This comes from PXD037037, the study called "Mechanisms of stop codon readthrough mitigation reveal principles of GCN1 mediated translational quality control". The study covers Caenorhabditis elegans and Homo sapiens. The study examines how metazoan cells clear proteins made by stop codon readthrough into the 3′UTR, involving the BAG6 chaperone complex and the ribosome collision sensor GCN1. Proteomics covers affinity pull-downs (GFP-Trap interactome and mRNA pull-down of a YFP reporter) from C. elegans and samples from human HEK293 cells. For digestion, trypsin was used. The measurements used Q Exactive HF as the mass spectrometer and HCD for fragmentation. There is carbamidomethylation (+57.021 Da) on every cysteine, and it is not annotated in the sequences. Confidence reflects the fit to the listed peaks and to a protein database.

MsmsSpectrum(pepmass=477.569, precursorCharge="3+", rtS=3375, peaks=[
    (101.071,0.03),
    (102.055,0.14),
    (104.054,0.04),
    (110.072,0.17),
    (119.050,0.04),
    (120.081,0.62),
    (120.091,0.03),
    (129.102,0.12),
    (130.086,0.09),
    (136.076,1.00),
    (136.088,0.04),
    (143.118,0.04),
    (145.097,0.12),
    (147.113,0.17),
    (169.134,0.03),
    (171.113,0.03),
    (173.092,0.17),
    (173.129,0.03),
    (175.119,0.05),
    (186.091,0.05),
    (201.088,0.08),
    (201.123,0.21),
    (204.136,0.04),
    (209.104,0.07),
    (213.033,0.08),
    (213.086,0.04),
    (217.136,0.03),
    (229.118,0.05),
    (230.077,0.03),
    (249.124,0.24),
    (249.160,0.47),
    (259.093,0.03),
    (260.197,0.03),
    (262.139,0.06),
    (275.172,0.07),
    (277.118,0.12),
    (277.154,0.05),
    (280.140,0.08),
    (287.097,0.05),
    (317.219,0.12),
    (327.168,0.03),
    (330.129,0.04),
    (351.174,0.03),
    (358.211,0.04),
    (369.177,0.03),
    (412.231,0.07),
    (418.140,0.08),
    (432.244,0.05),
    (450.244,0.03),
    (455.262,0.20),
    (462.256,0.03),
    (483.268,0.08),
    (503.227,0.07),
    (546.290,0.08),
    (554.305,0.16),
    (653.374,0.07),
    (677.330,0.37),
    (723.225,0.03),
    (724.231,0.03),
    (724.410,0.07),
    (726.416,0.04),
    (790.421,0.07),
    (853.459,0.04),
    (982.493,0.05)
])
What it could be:
- FETAEEAVAAHAGK (prob. 0.99)
Matched intensity: 36% | Backbone bonds with an ion: 11 of 13 | From protein: RRM domain-containing protein (hrpu-2, G4SPY0) | Taxon: Caenorhabditis elegans | Precursor neutral mass: 1429.685 Da
Fragment matches: 102.06: imm. E | 110.07: imm. H | 120.08: imm. F | 129.10: y1-H2O | 130.09: y1-NH3 | 147.11: y1 | 204.14: y2 | 249.12: a2 | 275.17: y3 | 277.12: b2 | 280.14: int AAH | 330.13: int AEE | 412.23: y4 | 483.27: y5 | 554.31: y6 | 653.37: y7 | 724.41: y8 | 853.46: y9 | 982.49: y10